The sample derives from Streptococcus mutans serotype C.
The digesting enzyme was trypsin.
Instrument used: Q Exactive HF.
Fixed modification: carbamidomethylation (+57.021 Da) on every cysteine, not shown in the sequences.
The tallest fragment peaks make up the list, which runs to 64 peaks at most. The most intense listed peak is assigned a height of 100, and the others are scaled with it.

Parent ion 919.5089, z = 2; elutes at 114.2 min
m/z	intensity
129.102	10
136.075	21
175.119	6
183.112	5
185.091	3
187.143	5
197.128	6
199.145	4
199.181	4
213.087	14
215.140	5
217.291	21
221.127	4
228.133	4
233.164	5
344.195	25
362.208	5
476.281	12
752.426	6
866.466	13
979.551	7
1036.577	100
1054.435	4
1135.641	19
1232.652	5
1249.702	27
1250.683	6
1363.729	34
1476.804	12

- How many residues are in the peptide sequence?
  A total of 16 residues.

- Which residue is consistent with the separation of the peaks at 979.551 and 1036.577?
  The spacing comes out at 57.026. That corresponds to glycine (G), residue mass 57.021.

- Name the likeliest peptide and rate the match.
  LTFLNNVGLNYLTLSR - very high, 99%

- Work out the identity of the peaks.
  imm. Y (136.075); y1 (175.119); a2 (187.143); b2-H2O (197.128); b2 (215.140); int LN (228.133); b3-H2O (344.195); b3 (362.208); y4 (476.281); y6 (752.426); y7 (866.466); y8 (979.551); y9 (1036.577); y10 (1135.641); y11 (1249.702); y12 (1363.729); y13 (1476.804)

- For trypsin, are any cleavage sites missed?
  None present.